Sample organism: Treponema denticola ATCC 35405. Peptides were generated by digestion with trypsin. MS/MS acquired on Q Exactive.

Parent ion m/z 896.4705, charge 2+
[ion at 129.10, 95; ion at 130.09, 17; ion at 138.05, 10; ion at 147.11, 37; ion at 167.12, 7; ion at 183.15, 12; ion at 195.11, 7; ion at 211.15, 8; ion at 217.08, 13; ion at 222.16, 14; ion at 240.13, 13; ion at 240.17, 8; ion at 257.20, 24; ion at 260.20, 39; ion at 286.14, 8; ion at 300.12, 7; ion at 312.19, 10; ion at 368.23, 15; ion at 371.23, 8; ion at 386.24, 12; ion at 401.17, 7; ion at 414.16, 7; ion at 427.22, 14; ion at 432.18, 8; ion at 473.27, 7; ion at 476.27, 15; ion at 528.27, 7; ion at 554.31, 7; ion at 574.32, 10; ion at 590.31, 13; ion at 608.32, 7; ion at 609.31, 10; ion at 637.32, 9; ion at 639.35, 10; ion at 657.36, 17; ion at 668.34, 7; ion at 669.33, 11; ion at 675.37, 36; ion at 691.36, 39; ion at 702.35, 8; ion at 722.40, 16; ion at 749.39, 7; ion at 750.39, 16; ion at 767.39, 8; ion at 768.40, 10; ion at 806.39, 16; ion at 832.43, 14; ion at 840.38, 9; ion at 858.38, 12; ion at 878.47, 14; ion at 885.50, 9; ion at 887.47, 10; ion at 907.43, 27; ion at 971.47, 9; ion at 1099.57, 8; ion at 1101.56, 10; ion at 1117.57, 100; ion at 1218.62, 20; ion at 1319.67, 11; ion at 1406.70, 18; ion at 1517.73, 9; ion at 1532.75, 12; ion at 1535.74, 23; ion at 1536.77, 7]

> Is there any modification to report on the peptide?
No.

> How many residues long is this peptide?
Number of residues: 16.

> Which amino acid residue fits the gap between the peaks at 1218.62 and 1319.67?
The match is threonine (T): gap 101.05, residue mass 101.05.

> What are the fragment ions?
147.11 -> y1 +K, 260.20 -> y2 +I, 476.27 -> y4 +SE, 590.31 -> y5 +N, 691.36 -> y6 +T, 806.39 -> y7 +D, 907.43 -> y8 +T, 1117.57 -> y10 +PI, 1218.62 -> y11 +T, 1319.67 -> y12 +T, 1406.70 -> y13 +S, 1535.74 -> y14 +E, 832.43 -> y15^2 +K, 257.20 -> b2 +KK, 386.24 -> b3 +E, 473.27 -> b4 +S, 574.32 -> b5 +T, 675.37 -> b6 +T, 885.50 -> b8 +PI, 702.35 -> b13^2, 1532.75 -> b14 +E, 129.10 -> y1-18, 130.09 -> y1-17, 371.23 -> y3-18, 1099.57 -> y10-18, 1517.73 -> y14-18, 240.17 -> b2-17, 368.23 -> b3-18, 657.36 -> b6-18, 887.47 -> precursor-18^2, 183.15 -> int PI-28, 211.15 -> int PI, 217.08 -> int ES, 312.19 -> int TPI, 427.22 -> int PITD, 432.18 -> int TDTN, 528.27 -> int PITDT

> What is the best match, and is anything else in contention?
{"KKESTTPITDTNSEIK": "99%"}

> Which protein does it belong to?
Conserved domain protein (TDE_1615, Q73M94), residues 118 to 133.